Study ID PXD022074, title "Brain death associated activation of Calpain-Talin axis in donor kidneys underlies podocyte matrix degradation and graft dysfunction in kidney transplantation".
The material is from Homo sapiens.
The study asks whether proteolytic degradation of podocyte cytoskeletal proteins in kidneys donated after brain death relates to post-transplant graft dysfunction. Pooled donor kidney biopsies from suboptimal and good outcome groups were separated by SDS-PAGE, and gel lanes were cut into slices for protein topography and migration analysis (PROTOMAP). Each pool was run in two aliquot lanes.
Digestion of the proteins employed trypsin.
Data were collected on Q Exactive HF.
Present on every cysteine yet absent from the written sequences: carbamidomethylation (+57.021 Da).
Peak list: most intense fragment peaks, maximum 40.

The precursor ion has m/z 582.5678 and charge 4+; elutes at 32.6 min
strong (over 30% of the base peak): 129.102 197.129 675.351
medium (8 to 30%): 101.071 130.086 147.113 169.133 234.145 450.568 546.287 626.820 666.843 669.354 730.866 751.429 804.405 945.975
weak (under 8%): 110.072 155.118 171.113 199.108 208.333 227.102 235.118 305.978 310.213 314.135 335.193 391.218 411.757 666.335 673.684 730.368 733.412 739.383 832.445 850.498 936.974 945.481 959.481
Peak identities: 675.35 y12++, 129.10 y1-H2O, 197.13 b2, 101.07 Imm-Q, 147.11 y1, 546.29 y5, 626.82 y11++, 666.84 y12-NH3++, 130.09 y1-NH3, 730.87 y13-NH3++, 450.57 y12+++, 751.43 b7, 169.13 a2, 234.15 y2, 391.22 PHR internal, 945.48 y17++, 666.34 y12-H2O++, 850.50 b8, 310.21 b3, 235.12 PH internal, 733.41 b13++, 110.07 Imm-H, 936.97 y17-NH3++, 730.37 y13-H2O++, 199.11 PT internal, 739.38 y13++, 335.19 y3, 959.48 y9, 227.10 PE internal, 314.14 PES internal, 171.11 GI internal
Plausible peptides:
  [+26.0157]-LGIKPESVQPHRPTTNPNTSK (highly likely)
Modifications: an acetaldehyde adduct on the N-terminus
Error: +1.2 ppm
Share of listed intensity explained: 86%
Cleavages seen: 13 of 20
Species: Homo sapiens
Precursor neutral mass: 2326.242 Da
Residues the ladder does not order: L1-G2, P5-S7, H11-R12, T14-N16, P17-N18